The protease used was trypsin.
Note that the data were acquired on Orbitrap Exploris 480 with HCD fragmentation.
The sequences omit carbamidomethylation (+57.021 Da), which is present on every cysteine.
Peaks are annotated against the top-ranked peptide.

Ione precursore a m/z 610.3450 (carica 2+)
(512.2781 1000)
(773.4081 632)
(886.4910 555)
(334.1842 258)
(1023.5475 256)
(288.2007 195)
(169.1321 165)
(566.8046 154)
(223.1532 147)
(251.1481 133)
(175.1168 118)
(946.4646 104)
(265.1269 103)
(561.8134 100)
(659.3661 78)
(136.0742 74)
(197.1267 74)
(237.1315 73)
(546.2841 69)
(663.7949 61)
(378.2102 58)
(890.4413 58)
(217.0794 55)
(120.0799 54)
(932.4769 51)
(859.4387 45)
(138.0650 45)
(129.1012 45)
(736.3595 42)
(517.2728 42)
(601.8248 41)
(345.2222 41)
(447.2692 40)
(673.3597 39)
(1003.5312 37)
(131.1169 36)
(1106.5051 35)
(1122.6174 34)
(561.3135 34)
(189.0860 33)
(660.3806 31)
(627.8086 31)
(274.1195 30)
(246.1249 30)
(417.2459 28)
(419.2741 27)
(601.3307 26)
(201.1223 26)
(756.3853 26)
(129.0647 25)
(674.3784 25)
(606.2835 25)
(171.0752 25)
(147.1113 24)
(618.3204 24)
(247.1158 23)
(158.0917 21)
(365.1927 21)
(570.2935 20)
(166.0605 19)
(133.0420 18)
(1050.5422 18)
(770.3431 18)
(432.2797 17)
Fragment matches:
y1 +R	175.12
y2 +I	288.20
y3 +E	417.25
y4 +E	546.28
y5 +I	659.37
y6 +N	773.41
y7 +I	886.49
y8 +H	1023.55
y8++	512.28
y9 +V	1122.62
y9++	561.81
b2 +PV	197.13
b3 +H	334.18
b4 +I	447.27
b5 +N	561.31
b8 +IEE	932.48
y1-NH3	158.09
y6-NH3	756.39
a2	169.13
a4	419.27
precursor-H2O++	601.33
precursor-NH3++	601.82
internal-HI-CO	223.15
internal-VH	237.13
internal-HI	251.15
internal-HIN	365.19
Potential peptides: {"PVHINIEEIR": 0.99}
Mods: none | Formula: C54H90N16O16 | Precursor mass error: +2.8 ppm | Intensity explained: 73% | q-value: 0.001 | Order not shown by the fragments: none